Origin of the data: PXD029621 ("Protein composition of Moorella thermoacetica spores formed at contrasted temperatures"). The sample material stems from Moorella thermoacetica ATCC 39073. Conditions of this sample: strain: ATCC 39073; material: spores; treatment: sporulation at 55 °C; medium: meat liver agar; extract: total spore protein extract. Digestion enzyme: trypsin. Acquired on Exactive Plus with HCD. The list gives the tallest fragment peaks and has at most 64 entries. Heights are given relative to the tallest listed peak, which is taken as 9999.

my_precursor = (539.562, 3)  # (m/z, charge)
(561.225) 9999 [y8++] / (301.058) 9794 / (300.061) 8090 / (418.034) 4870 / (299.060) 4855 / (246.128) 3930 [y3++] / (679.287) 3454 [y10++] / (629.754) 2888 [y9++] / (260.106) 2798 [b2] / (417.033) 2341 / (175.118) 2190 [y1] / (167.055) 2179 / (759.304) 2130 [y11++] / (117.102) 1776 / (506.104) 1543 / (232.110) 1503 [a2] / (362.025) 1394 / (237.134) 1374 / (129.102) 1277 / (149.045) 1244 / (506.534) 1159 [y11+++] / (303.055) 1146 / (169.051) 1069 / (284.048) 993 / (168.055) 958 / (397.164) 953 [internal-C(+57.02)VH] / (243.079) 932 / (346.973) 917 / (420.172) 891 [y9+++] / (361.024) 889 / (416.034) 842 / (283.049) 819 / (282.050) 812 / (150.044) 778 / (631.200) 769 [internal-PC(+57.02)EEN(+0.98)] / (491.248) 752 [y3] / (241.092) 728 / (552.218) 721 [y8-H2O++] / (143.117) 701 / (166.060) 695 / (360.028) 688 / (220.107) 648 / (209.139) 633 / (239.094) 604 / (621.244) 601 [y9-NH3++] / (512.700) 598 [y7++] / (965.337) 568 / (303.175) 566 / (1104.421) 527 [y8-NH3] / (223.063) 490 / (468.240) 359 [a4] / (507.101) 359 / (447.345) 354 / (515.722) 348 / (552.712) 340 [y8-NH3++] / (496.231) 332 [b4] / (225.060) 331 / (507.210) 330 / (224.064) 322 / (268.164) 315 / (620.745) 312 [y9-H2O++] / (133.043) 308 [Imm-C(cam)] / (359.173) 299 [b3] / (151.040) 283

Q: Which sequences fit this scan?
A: VC(+57.02)VHPC(+57.02)EEN(+0.98)C(+57.02)RR [99%]